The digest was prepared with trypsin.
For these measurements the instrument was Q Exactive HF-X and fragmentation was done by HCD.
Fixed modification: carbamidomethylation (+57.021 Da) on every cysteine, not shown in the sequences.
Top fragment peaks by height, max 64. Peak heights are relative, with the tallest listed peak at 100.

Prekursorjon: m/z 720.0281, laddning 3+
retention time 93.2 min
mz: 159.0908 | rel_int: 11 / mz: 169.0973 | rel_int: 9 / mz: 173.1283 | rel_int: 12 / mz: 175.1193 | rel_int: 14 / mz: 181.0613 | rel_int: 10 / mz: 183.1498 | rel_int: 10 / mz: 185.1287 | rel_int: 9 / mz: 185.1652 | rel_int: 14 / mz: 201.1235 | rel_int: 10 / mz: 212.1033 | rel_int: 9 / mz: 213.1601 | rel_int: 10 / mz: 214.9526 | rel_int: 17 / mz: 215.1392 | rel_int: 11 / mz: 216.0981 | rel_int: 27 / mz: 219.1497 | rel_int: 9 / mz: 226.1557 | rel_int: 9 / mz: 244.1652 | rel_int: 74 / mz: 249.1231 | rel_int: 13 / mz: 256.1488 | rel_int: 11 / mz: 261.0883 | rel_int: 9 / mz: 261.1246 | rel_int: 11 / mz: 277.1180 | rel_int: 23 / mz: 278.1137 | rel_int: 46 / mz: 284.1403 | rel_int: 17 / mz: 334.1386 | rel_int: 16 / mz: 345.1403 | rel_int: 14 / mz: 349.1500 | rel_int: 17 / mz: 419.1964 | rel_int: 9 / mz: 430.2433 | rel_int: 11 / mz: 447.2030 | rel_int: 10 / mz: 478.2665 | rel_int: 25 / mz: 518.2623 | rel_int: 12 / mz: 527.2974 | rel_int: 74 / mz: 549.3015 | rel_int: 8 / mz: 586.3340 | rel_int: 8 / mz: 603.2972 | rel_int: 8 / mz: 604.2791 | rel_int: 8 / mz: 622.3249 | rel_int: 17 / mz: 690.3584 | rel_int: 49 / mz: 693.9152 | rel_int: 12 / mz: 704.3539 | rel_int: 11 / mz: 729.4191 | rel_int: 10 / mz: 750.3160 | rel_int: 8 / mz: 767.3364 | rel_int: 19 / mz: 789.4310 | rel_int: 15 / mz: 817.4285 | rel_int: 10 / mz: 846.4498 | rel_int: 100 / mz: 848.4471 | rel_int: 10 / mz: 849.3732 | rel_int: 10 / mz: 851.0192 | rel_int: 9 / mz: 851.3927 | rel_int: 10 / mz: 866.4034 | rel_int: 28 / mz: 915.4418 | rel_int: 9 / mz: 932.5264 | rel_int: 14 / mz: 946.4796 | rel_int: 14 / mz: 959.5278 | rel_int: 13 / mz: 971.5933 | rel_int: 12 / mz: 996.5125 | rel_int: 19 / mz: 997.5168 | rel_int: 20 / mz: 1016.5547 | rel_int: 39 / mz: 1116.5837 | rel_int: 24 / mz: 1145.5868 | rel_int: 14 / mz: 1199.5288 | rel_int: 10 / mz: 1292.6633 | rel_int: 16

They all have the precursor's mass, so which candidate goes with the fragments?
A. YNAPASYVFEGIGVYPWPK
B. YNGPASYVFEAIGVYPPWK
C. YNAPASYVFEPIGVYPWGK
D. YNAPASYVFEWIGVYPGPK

A; YNAPASYVFEGIGVYPWPK.

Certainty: 99%
Assigned peaks: Imm-W 159.0908, int. AP 169.0973, y2-H2O 226.1557, y2 244.1652, int. FE-CO 249.1231, b2-NH3 261.0883, int. YP 261.1246, int. FE 277.1180, b2 278.1137, int. PW 284.1403, int. FEG 334.1386, b3 349.1500, y3 430.2433, int. YPW 447.2030, int. PASYV 518.2623, y4 527.2974, b6 604.2791, y5 690.3584, b7-NH3 750.3160, b7 767.3364, y6 789.4310, y7 846.4498, b8-NH3 849.3732, b8 866.4034, y8 959.5278, y9 1016.5547, y10 1145.5868, b11 1199.5288, y11 1292.6633